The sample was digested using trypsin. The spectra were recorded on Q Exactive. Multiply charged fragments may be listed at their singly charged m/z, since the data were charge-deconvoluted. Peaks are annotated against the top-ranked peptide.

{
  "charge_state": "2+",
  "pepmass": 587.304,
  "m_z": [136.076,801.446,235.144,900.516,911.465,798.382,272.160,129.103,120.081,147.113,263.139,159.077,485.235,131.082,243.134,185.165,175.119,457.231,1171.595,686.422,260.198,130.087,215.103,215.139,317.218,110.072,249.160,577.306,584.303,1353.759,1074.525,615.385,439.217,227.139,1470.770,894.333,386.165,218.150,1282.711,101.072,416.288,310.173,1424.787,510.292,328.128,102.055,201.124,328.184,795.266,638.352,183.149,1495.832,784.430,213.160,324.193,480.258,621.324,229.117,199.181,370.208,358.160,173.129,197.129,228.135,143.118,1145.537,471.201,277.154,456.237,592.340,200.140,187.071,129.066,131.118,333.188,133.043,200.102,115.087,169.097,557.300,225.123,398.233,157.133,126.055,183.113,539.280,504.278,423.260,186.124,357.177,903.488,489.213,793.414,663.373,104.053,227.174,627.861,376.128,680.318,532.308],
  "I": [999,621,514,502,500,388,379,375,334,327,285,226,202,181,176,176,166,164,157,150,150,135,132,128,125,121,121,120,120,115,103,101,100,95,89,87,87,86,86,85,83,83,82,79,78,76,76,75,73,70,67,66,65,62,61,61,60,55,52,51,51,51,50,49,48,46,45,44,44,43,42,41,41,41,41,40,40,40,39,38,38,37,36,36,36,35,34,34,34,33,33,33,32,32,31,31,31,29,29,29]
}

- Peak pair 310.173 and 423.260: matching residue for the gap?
  Gap: 113.087 | Match: leucine or isoleucine (L/I) | Residue mass: 113.084

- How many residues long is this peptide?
  9 residues long.

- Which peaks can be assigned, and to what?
  147.11 [y1 +K], 310.17 [y2 +Y], 423.26 [y3 +L], 510.29 [y4 +S], 638.35 [y5 +Q], 798.38 [y6 +C[Carbamidomethyl]], 911.47 [y7 +L], 456.24 [y7 2+], 1074.53 [y8 +Y], 263.14 [b2 +VY], 129.10 [y1-H2O], 130.09 [y1-NH3], 621.32 [y5-NH3], 235.14 [a2], 376.13 [internal C[Carbamidomethyl]QS], 489.21 [internal LC[Carbamidomethyl]QS], 101.07 [immonium Q], 133.04 [immonium C(cam)], 136.08 [immonium Y]

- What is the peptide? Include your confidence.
  VYLC[Carbamidomethyl]QSLYK
Probability: 0.99